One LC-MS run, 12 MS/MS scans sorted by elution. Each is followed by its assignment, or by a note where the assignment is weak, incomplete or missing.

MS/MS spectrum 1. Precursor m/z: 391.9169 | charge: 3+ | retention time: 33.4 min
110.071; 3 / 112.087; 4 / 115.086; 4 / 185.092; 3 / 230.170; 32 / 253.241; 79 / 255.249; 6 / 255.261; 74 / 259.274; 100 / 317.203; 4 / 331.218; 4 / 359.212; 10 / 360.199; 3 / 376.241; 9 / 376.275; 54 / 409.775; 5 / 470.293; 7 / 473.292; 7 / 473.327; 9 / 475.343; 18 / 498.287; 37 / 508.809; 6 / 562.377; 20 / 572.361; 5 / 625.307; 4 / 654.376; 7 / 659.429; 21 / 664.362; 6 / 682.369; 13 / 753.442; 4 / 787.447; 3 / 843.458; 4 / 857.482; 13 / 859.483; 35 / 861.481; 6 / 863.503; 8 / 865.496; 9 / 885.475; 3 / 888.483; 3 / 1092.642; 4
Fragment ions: none made
Peptide: unidentified

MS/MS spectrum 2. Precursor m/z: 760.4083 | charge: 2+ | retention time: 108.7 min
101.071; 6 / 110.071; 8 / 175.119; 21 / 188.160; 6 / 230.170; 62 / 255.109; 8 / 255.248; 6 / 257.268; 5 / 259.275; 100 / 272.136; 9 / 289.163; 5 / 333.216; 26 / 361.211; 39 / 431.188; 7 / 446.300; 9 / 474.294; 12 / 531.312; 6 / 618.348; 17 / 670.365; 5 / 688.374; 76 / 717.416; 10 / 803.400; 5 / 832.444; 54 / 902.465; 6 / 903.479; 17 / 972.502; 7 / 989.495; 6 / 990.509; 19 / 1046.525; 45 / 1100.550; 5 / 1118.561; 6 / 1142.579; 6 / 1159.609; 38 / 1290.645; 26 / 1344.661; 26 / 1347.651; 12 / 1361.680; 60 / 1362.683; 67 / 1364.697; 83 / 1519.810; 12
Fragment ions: y1 = 175.119, y2 = 289.163, y6 = 688.374, y7 = 803.400, y8 = 902.465, y9 = 989.495, y10 = 1046.525, y11 = 1159.609, b1 = 361.211, b2 = 474.294, b3 = 531.312, b4 = 618.348, b5 = 717.416, b6 = 832.444, b7 = 903.479, b8 = 990.509, b9 = 1118.561, y2-17 = 272.136, y6-18 = 670.365, y11-17 = 1142.579, b8-18 = 972.502, b9-18 = 1100.550, a1 = 333.216, a2 = 446.300, precursor = 1519.810, Imm-Q = 101.071, intact tag = 230.170
Peptide: [TMT6plex]-MIGSVDASQLNR (confidence 99%)

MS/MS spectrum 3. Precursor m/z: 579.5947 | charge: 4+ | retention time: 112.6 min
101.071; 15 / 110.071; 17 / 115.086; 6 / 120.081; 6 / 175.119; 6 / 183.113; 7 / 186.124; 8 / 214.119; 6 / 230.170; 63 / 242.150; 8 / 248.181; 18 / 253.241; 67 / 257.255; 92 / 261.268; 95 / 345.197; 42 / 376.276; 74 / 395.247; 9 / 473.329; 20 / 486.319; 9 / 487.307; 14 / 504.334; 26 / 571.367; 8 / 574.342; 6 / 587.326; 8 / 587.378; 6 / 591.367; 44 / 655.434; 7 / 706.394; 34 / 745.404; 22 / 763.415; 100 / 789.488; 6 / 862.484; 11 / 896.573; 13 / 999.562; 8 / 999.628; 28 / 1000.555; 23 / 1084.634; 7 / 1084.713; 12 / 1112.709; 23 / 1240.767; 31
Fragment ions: y1 = 376.276, y2 = 504.334, y3 = 591.367, y4 = 706.394, y5 = 763.415, y6 = 862.484, b1 = 345.197, b3 = 789.488, b3(2+) = 395.247, b5 = 999.628, b6 = 1112.709, b7 = 1240.767, y2-17 = 487.307, y3-17 = 574.342, y5-18 = 745.404, a6 = 1084.713, int(VN-28) = 186.124, int(VN) = 214.119, int(IQ) = 242.150, int(SK[TMT6plex]PI) = 655.434, Imm-Q = 101.071, intact tag = 230.170
Peptide: [TMT6plex]-N[Deamidated]SK[TMT6plex]PIIQVNVGDSQK[TMT6plex] (confidence 99%)

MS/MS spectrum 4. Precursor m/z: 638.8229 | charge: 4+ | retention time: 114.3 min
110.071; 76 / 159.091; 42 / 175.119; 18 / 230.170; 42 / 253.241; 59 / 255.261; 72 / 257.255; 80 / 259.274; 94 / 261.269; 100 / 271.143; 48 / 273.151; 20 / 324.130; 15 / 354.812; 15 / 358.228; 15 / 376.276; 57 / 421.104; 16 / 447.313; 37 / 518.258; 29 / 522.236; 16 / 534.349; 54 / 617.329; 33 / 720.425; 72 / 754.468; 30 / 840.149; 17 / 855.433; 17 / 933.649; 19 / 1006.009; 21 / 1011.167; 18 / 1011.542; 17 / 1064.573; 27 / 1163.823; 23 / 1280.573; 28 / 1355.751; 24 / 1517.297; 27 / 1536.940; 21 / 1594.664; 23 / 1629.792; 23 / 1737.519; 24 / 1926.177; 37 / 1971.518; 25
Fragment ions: y1 = 376.276, y2 = 447.313, y3 = 534.349, y4 = 720.425, b1 = 358.228, b2 = 518.258, b3 = 617.329, b5 = 855.433, int(DHA) = 324.130, Imm-H = 110.071, Imm-W = 159.091, intact tag = 230.170
Peptide: [TMT6plex]-QC[Carbamidomethyl]VHTFYDHADQVWSAK[TMT6plex] as its M+2 isotope (confidence 99%)

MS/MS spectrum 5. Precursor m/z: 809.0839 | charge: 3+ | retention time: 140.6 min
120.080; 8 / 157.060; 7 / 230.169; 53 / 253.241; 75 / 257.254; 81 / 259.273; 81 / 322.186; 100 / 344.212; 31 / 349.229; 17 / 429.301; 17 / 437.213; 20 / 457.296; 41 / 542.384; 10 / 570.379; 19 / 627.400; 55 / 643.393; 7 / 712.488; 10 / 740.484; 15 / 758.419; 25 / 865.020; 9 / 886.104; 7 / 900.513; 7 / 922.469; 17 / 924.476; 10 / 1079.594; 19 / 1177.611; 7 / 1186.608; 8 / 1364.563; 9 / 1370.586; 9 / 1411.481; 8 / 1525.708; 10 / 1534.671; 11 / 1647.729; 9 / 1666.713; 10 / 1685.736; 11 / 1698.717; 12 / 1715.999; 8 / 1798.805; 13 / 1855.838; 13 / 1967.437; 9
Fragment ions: y2 = 322.186, y3 = 437.213, y7 = 1079.594, y11 = 1525.708, y12 = 1685.736, b1 = 344.212, b2 = 457.296, b3 = 570.379, b4 = 627.400, b5 = 740.484, b6 = 900.513, a2 = 429.301, a3 = 542.384, a5 = 712.488, int(N[Deamidated]GIK[TMT6plex]) = 643.393, Imm-F = 120.080, intact tag = 230.169
Peptide: [TMT6plex]-NLIGLC[Carbamidomethyl]GNC[Carbamidomethyl]N[Deamidated]GIK[TMT6plex]DDFR (confidence 95%)

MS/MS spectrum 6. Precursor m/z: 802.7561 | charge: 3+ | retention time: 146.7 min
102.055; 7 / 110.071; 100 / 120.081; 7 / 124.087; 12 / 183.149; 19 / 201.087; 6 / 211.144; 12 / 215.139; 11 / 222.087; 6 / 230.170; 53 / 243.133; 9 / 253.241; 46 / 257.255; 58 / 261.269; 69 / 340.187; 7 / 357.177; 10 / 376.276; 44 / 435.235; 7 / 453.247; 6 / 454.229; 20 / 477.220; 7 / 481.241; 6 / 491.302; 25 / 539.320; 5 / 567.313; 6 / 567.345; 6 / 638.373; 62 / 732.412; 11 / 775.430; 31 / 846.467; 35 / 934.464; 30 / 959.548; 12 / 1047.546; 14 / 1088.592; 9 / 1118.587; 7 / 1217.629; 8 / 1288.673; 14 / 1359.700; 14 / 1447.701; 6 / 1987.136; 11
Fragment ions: y1 = 376.276, b12(2+) = 934.464, y5-17(2+) = 481.241, y8-18 = 1359.700, Imm-E = 102.055, Imm-F = 120.081, intact tag = 230.170
Peptide: [TMT6plex]-RTMFTYRNEYFEYK[TMT6plex] (confidence 15%); or [TMT6plex]-SIHLISNTEDVEDAFEK[TMT6plex] as its M+1 isotope (confidence 15%); or [TMT6plex]-SIHLISN[Deamidated]TEDVEDAFEK[TMT6plex] (confidence 5%); or anything else (confidence 65%)

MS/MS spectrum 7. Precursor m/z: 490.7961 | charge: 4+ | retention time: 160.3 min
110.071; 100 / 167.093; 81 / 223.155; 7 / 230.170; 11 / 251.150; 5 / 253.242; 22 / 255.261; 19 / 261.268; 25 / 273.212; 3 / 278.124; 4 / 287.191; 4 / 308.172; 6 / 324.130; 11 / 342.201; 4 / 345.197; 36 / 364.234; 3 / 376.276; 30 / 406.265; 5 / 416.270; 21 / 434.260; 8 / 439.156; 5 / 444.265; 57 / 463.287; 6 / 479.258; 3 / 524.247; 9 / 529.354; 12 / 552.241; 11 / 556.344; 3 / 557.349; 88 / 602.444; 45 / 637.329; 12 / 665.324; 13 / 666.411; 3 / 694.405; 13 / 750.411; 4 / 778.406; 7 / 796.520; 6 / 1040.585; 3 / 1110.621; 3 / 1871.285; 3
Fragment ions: y1 = 376.276, y3 = 602.444, y4 = 796.520, y5(2+) = 463.287, y6 = 1040.585, b1 = 345.197, b2 = 444.265, b3 = 557.349, b4 = 694.405, a2 = 416.270, a3 = 529.354, a4 = 666.411, int(LH-28) = 223.155, int(LH) = 251.150, int(H[Carbamidomethyl]L) = 308.172, int(EH[Carbamidomethyl]) = 324.130, int(LLD) = 342.201, int(LHL) = 364.234, int(DEH[Carbamidomethyl]) = 439.156, int(HLLD) = 479.258, int(LDEH[Carbamidomethyl]) = 552.241, Imm-H = 110.071, intact tag = 230.170
Peptide: [TMT6plex]-DVLHLLDEH[Carbamidomethyl]LLK[TMT6plex] (confidence 75%); or anything else (confidence 25%)

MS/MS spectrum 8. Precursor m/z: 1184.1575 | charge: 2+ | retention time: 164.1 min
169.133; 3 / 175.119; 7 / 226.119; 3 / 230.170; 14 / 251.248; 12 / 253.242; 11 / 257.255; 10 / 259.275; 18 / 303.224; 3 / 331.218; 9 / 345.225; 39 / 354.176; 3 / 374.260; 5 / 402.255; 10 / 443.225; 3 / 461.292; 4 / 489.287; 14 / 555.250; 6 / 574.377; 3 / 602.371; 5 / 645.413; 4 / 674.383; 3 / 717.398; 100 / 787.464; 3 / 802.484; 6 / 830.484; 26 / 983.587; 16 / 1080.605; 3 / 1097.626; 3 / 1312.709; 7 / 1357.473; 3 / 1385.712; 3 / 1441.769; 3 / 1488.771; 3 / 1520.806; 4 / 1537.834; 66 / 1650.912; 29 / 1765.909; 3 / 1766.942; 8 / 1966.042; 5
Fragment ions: y1 = 175.119, y3 = 345.225, y6 = 674.383, y7 = 787.464, y9 = 983.587, y10 = 1097.626, y14 = 1537.834, y15 = 1650.912, b1 = 331.218, b2 = 402.255, b3 = 489.287, b4 = 602.371, b5 = 717.398, b6 = 830.484, y4-17 = 443.225, y10-17 = 1080.605, y14-17 = 1520.806, a1 = 303.224, a2 = 374.260, a3 = 461.292, a4 = 574.377, a6 = 802.484, int(PQ) = 226.119, int(PQQ) = 354.176, int(PQQSN) = 555.250, intact tag = 230.170
Peptide: [TMT6plex]-TASIDIPQQSNPVITIDGIR (confidence 75%); or anything else (confidence 25%)

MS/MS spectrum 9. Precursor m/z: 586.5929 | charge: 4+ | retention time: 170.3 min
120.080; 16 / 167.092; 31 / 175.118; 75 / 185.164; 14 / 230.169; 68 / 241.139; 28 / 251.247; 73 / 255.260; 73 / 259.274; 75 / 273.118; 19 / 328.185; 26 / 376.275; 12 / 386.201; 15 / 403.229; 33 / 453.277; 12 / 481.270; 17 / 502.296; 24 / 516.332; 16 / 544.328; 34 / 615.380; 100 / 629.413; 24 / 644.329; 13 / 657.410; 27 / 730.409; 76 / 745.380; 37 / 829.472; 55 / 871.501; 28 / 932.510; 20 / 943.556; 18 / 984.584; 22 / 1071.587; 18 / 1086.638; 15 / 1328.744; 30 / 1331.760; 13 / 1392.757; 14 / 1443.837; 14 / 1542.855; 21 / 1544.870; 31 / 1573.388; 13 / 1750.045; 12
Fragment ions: y1 = 175.118, y3 = 403.229, y4 = 502.296, y5 = 615.380, y6 = 730.409, y7 = 829.472, b2 = 481.270, b2(2+) = 241.139, b3 = 644.329, b4 = 745.380, y2-17 = 273.118, y3-17 = 386.201, a2 = 453.277, int(IVD) = 328.185, int(GK[TMT6plex]E) = 544.328, int(TIGK[TMT6plex]) = 629.413, int(IGK[TMT6plex]E) = 657.410, intact tag = 230.169
Peptide: [TMT6plex]-GH[Carbamidomethyl]YTIGK[TMT6plex]EIVDLVLDR (confidence 75%); or anything else (confidence 25%)

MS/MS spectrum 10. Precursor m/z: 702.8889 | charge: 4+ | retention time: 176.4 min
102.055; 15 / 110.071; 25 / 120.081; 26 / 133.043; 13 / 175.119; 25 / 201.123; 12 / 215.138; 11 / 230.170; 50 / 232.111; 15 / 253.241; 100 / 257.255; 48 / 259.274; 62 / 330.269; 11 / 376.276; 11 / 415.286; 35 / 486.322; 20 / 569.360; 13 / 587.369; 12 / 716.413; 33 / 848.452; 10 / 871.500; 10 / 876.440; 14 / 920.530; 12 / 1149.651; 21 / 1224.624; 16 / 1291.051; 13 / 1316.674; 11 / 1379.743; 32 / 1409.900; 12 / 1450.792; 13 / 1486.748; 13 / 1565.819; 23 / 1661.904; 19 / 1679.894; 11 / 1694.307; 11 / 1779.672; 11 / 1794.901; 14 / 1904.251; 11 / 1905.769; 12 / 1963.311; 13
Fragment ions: y1 = 175.119, y7 = 1149.651, y9 = 1379.743, b2 = 415.286, b3 = 486.322, b4 = 587.369, b5 = 716.413, b6 = 876.440, b4-18 = 569.360, a6 = 848.452, Imm-E = 102.055, Imm-F = 120.081, Imm-C(cam) = 133.043, intact tag = 230.170
Peptide: GK[TMT6plex]ATEC[Carbamidomethyl]VLDLLTEFNK[TMT6plex]VQER (confidence 90%)

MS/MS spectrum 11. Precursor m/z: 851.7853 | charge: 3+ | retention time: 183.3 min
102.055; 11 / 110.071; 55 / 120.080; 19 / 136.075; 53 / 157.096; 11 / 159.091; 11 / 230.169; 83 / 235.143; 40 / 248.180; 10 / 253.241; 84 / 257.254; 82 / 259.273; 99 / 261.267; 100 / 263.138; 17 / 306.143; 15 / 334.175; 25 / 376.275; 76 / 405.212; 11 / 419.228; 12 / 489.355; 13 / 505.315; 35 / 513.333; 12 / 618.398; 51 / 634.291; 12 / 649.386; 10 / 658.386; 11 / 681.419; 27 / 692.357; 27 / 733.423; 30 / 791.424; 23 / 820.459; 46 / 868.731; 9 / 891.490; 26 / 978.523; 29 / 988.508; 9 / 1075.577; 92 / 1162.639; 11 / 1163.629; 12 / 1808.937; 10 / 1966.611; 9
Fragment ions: y1 = 376.275, y2 = 505.315, y3 = 618.398, y4 = 733.423, y5 = 820.459, y6 = 891.490, y7 = 978.523, y8 = 1075.577, b2 = 263.138, b3 = 334.175, b4 = 405.212, a2 = 235.143, int(AAY) = 306.143, int(AAYL) = 419.228, Imm-E = 102.055, Imm-Y = 136.075, intact tag = 230.169
Peptide: YVAAYLLASLGGNANPSASDLEK[TMT6plex] (confidence 99%)

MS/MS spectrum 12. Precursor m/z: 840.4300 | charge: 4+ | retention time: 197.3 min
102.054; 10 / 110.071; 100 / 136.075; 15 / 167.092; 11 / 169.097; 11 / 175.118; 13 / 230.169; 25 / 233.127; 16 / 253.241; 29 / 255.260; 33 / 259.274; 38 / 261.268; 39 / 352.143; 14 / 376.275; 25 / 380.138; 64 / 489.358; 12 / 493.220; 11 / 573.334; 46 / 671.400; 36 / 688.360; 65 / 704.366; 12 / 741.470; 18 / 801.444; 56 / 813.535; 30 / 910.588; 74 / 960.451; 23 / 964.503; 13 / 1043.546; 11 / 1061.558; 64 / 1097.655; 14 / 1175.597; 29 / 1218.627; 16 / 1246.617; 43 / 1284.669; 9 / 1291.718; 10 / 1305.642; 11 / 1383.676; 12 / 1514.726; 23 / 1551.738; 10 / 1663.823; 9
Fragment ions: y1 = 175.118, y5 = 573.334, y6 = 688.360, y7 = 801.444, y8 = 964.503, y9 = 1061.558, b4 = 671.400, b8 = 1175.597, b9 = 1246.617, b10 = 1383.676, b11 = 1514.726, y9-18 = 1043.546, a9 = 1218.627, Imm-E = 102.054, Imm-H = 110.071, Imm-Y = 136.075, intact tag = 230.169
Peptide: [TMT6plex]-RLGDPDEYAHMVQTIVENPYLN[Deamidated]GEVIR (confidence 90%)

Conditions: The sample was obtained from Mytilus galloprovincialis. Conditions of this sample: run type: fraction series; material: gills; mixed conditions: control, solvent control (acetone) and TDCPP 10 µg/L at 7 and 28 days; extract: high pH reversed-phase peptide fraction; fraction: fraction 5. For digestion, trypsin was used. Instrument | LTQ Orbitrap Elite.